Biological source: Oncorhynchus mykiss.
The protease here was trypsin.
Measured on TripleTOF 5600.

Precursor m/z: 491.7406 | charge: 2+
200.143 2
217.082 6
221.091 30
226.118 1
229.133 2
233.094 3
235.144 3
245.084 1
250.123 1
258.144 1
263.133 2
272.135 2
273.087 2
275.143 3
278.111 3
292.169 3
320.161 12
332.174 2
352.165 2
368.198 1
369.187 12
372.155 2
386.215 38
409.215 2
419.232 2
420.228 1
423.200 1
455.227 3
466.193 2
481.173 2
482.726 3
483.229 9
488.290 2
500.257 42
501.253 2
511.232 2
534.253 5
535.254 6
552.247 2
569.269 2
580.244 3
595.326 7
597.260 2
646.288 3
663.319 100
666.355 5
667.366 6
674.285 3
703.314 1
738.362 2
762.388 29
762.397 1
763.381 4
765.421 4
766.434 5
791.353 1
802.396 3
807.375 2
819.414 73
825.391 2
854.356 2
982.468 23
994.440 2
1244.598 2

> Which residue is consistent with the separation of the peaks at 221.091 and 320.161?
The peaks are 99.070 apart, matching valine (V) with residue mass 99.068.

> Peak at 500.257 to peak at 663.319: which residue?
The gap equals 163.062 and corresponds to tyrosine (Y), which has a residue mass of 163.063.

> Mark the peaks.
386.215 y3; 500.257 y4; 663.319 y5; 762.388 y6; 819.414 y7; 221.091 b2; 320.161 b3; 483.229 b4; 597.260 b5; 272.135 y2-NH3; 369.187 y3-NH3; 646.288 y5-NH3; 802.396 y7-NH3; 580.244 b5-NH3; 292.169 a3; 455.227 a4; 569.269 a5; 482.726 precursor-H2O²⁺; 982.468 precursor; 278.111 YN internal

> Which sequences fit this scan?
#1 YGVYNPNR (prob. 0.99)

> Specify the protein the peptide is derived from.
Malate dehydrogenase (A0A8C7WC85), residues 171 to 178; number of other genes with the same peptide: 12.